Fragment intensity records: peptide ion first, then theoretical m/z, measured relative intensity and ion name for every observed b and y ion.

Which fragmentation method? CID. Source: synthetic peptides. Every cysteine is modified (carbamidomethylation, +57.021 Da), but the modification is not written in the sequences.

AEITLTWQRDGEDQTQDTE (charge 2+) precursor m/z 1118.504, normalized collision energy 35
- mz[1922.836] = 2 y16
- mz[1872.872] = 8 b16
- mz[1821.789] = 11 y15
- mz[1744.814] = 46 b15
- mz[1708.704] = 45 y14
- mz[1643.766] = 78 b14
- mz[1607.657] = 48 y13
- mz[1515.707] = 49 b13
- mz[1421.578] = 43 y12
- mz[1400.680] = 100 b12
- mz[1293.519] = 78 y11
- mz[1271.638] = 19 b11
- mz[1214.616] = 55 b10
- mz[1137.418] = 20 y10
- mz[1099.589] = 64 b9
- mz[1082.985] = 21 y18^2
- mz[1044.977] = 84 b18^2
- mz[1022.391] = 38 y9
- mz[1018.464] = 25 y17^2
- mz[994.453] = 77 b17^2
- mz[965.369] = 4 y8
- mz[961.922] = 36 y16^2
- mz[943.488] = 26 b8
- mz[936.940] = 47 b16^2
- mz[911.398] = 13 y15^2
- mz[872.910] = 16 b15^2
- mz[854.856] = 9 y14^2
- mz[836.327] = 28 y7
- mz[822.387] = 7 b14^2
- mz[815.430] = 12 b7
- mz[804.332] = 4 y13^2
- mz[758.357] = 5 b13^2
- mz[721.300] = 13 y6
- mz[711.292] = 4 y12^2
- mz[700.844] = 2 b12^2
- mz[647.263] = 1 y11^2
- mz[629.350] = 13 b6
- mz[593.241] = 31 y5
- mz[528.303] = 9 b5
- mz[492.194] = 14 y4
- mz[415.219] = 4 b4

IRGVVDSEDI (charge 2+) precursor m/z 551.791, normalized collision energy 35
- mz[989.490] = 2 y9
- mz[971.479] = 42 b9
- mz[856.452] = 64 b8
- mz[833.389] = 5 y8
- mz[776.367] = 3 y7
- mz[727.410] = 34 b7
- mz[677.299] = 25 y6
- mz[640.378] = 35 b6
- mz[578.230] = 13 y5
- mz[525.351] = 59 b5
- mz[495.249] = 14 y9^2
- mz[486.243] = 100 b9^2
- mz[463.203] = 20 y4
- mz[428.730] = 9 b8^2
- mz[426.282] = 22 b4
- mz[376.171] = 5 y3
- mz[364.208] = 3 b7^2
- mz[327.214] = 6 b3
- mz[320.692] = 2 b6^2
- mz[270.192] = 5 b2
- mz[263.179] = 3 b5^2
- mz[247.129] = 26 y2

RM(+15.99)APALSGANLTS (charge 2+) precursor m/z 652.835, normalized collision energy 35
- mz[1098.572] = 15 b11
- mz[1001.526] = 2 y11
- mz[985.488] = 8 b10
- mz[930.489] = 5 y10
- mz[871.445] = 9 b9
- mz[800.408] = 3 b8
- mz[762.399] = 4 y8
- mz[743.387] = 10 b7
- mz[656.355] = 3 b6
- mz[600.314] = 82 b12^2
- mz[562.283] = 4 y6
- mz[549.790] = 100 b11^2
- mz[543.271] = 13 b5
- mz[505.262] = 2 y5
- mz[493.248] = 16 b10^2
- mz[472.234] = 2 b4
- mz[436.226] = 3 b9^2
- mz[434.225] = 2 y4
- mz[400.708] = 1 b8^2
- mz[375.181] = 5 b3
- mz[328.681] = 1 b6^2
- mz[320.182] = 1 y3
- mz[304.144] = 1 b2
- mz[207.098] = 2 y2

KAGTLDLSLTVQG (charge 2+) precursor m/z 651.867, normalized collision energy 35
- mz[1174.631] = 2 y12
- mz[1103.594] = 1 y11
- mz[1099.636] = 100 b11
- mz[1000.567] = 31 b10
- mz[945.525] = 1 y9
- mz[899.520] = 32 b9
- mz[832.441] = 5 y8
- mz[786.436] = 12 b8
- mz[717.414] = 4 y7
- mz[699.404] = 22 b7
- mz[614.351] = 77 b12^2
- mz[604.330] = 13 y6
- mz[586.320] = 15 b6
- mz[550.322] = 20 b11^2
- mz[517.298] = 8 y5
- mz[500.787] = 7 b10^2
- mz[471.293] = 7 b5
- mz[450.263] = 2 b9^2
- mz[404.214] = 7 y4
- mz[393.721] = 1 b8^2
- mz[358.208] = 2 b4
- mz[303.166] = 7 y3
- mz[257.161] = 1 b3
- mz[204.098] = 15 y2

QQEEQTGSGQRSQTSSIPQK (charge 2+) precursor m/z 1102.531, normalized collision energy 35
- mz[1832.837] = 100 b17
- mz[1818.894] = 4 y17
- mz[1719.753] = 4 b16
- mz[1689.851] = 5 y16
- mz[1632.721] = 5 b15
- mz[1561.793] = 10 y15
- mz[1545.689] = 4 b14
- mz[1460.745] = 10 y14
- mz[1444.641] = 7 b13
- mz[1403.724] = 3 y13
- mz[1316.583] = 16 b12
- mz[1259.670] = 3 y11
- mz[1229.551] = 7 b11
- mz[1131.612] = 5 y10
- mz[1073.449] = 1 b10
- mz[1038.501] = 15 y19^2
- mz[1029.478] = 42 b19^2
- mz[975.511] = 11 y9
- mz[974.472] = 21 y18^2
- mz[965.448] = 3 b18^2
- mz[916.922] = 3 b17^2
- mz[909.951] = 33 y17^2
- mz[888.369] = 3 b8
- mz[845.429] = 19 y16^2
- mz[781.400] = 3 y15^2
- mz[760.420] = 8 y7
- mz[730.876] = 3 y14^2
- mz[659.372] = 11 y6
- mz[615.279] = 3 b11^2
- mz[572.340] = 5 y5
- mz[515.210] = 3 b4
- mz[485.308] = 3 y4
- mz[386.167] = 3 b3
- mz[372.224] = 96 y3

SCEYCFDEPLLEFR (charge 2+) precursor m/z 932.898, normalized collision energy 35
- mz[1690.676] = 6 b13
- mz[1617.725] = 8 y12
- mz[1543.608] = 21 b12
- mz[1488.683] = 22 y11
- mz[1414.565] = 33 b11
- mz[1325.620] = 48 y10
- mz[1301.481] = 11 b10
- mz[1165.589] = 45 y9
- mz[1091.344] = 38 b8
- mz[1018.520] = 44 y8
- mz[962.302] = 17 b7
- mz[903.493] = 32 y7
- mz[847.275] = 14 b6
- mz[809.366] = 5 y12^2
- mz[774.451] = 100 y6
- mz[744.845] = 3 y11^2
- mz[700.207] = 13 b5
- mz[677.398] = 3 y5
- mz[564.314] = 16 y4
- mz[540.176] = 10 b4
- mz[452.250] = 5 y7^2
- mz[451.230] = 31 y3
- mz[377.113] = 8 b3
- mz[322.187] = 20 y2

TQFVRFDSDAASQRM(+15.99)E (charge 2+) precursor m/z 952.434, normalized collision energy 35
- mz[1096.506] = 100 b9
- mz[1010.421] = 36 y9
- mz[894.447] = 64 b7
- mz[878.907] = 18 b15^2
- mz[808.362] = 55 y7
- mz[805.390] = 27 b14^2

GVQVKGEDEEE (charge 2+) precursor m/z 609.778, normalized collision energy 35
- mz[1071.495] = 74 b10
- mz[1062.459] = 15 y9
- mz[942.453] = 49 b9
- mz[934.400] = 43 y8
- mz[835.332] = 43 y7
- mz[813.410] = 23 b8
- mz[707.237] = 47 y6
- mz[698.383] = 34 b7
- mz[650.215] = 4 y5
- mz[581.267] = 4 y10^2
- mz[569.341] = 6 b6
- mz[536.251] = 79 b10^2
- mz[531.733] = 100 y9^2
- mz[521.173] = 21 y4
- mz[512.319] = 21 b5
- mz[471.730] = 4 b9^2
- mz[406.146] = 4 y3
- mz[384.224] = 47 b4
- mz[285.156] = 38 b3
- mz[277.103] = 9 y2